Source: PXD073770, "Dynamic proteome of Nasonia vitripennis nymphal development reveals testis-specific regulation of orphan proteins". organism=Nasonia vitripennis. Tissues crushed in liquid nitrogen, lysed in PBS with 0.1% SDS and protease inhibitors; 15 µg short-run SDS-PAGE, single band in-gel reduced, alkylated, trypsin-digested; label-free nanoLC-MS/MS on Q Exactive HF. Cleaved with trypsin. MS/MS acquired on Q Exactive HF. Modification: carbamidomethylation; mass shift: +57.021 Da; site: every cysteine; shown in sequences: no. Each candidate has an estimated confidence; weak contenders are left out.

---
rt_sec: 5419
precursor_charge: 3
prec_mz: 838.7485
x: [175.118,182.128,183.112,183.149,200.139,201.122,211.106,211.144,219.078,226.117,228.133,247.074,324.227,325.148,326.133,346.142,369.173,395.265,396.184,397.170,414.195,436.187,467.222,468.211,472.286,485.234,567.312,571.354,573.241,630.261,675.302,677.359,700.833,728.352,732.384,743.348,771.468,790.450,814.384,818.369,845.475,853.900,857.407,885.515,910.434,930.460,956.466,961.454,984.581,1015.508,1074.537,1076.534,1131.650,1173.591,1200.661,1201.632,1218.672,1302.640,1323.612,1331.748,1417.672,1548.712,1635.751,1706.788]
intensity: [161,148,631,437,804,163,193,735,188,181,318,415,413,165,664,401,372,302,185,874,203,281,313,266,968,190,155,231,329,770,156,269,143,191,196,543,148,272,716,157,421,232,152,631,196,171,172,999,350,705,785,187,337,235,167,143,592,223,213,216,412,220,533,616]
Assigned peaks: y8 (961.454), b4-NH3 (397.170), a2 (200.139), y9 (1074.537), y5 (630.261), internal PL (211.144), y7 (814.384), y18(2+) (1015.508), b3-NH3 (326.133), y15 (1706.788), y6 (743.348), y14 (1635.751), internal PL-CO (183.149), internal MD (247.074), internal PLI (324.227), y12 (1417.672), y4 (573.241), b2 (228.133), b5-H2O (467.222), internal APLI (395.265), y3 (436.187), b8-H2O (790.450), b7-H2O (677.359), b5-NH3 (468.211), y10 (1173.591), y15(2+) (853.900), y11 (1302.640), y13 (1548.712), b13-H2O (1323.612), b4 (414.195), y16(2+) (910.434), b2-NH3 (211.106), b5 (485.234), internal SM (219.078), b4-H2O (396.184), b3-H2O (325.148), y14(2+) (818.369), y12-NH3(2+) (700.833)
Peptide call: QVDAAPLIASMDEVLFALGHCEK, 0.99
Modifications: only the fixed ones
Mass error: -2.3 ppm
Matched intensity: 67%
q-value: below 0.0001
Stretches of unproven order: Q1-V2, D3-A4, P6-L7, C21-K23